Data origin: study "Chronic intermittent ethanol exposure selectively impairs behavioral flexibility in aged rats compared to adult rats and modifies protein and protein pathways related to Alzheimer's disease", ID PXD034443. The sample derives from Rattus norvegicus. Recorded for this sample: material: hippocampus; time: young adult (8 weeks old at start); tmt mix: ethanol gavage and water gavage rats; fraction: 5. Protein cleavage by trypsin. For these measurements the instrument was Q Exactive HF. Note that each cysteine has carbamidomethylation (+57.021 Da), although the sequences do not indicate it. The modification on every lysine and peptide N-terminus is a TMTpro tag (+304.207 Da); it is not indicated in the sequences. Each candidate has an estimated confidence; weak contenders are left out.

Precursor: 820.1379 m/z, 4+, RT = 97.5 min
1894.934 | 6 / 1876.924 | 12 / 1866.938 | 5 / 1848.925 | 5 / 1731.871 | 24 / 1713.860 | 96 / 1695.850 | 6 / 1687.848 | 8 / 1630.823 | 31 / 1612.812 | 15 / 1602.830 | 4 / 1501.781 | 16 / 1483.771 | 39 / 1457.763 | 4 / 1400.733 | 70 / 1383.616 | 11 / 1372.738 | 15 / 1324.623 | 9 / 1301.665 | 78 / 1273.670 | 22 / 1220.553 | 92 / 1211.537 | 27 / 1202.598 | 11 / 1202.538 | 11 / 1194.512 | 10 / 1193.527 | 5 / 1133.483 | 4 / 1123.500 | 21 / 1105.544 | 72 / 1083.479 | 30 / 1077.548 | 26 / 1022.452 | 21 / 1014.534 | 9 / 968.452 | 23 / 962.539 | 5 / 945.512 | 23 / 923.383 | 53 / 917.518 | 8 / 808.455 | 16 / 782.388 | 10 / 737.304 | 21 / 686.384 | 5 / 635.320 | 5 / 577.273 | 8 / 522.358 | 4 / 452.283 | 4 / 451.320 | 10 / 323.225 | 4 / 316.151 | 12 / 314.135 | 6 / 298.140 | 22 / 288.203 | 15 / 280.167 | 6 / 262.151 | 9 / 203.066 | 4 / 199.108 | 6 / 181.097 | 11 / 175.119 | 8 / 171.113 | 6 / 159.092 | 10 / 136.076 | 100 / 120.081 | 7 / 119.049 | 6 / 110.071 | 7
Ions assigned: 175.119 -> y1, 262.151 -> y2, 577.273 -> y4, 737.304 -> y5, 923.383 -> y6, 1022.452 -> y7, 1123.500 -> y8, 1220.553 -> y9, 1383.616 -> y10, 452.283 -> b1, 808.455 -> b4, 945.512 -> b5, 1105.544 -> b6, 1202.598 -> b7, 1301.665 -> b8, 1400.733 -> b9, 1501.781 -> b10, 1630.823 -> b11, 1731.871 -> b12, 1894.934 -> b13, 1202.538 -> y9-H2O, 1483.771 -> b10-H2O, 1612.812 -> b11-H2O, 1713.860 -> b12-H2O, 1876.924 -> b13-H2O, 917.518 -> a5, 1077.548 -> a6, 1273.670 -> a8, 1372.738 -> a9, 1602.830 -> a11, 1866.938 -> a13, 171.113 -> internal PT-CO, 181.097 -> internal PT-H2O, 199.108 -> internal PT, 110.071 -> imm(H), 120.081 -> imm(F), 136.076 -> imm(Y), 159.092 -> imm(W)
Best candidate: FLQDHCPVVTETYYPTVWCWESR
ID confidence: secure
Modified residues: only the fixed ones
Formula: C144[13C]7H214N34[15N]2O42S2
Cleavages seen: 19 of 22
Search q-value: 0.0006
Protein match: Phospholipase ABHD3 (Abhd3, D4A3D4)
Residues: 200-222
Taxon: Rattus norvegicus
Observed mass: 3276.522 Da
Order not fixed by the main ion series: L2-D4, W20-E21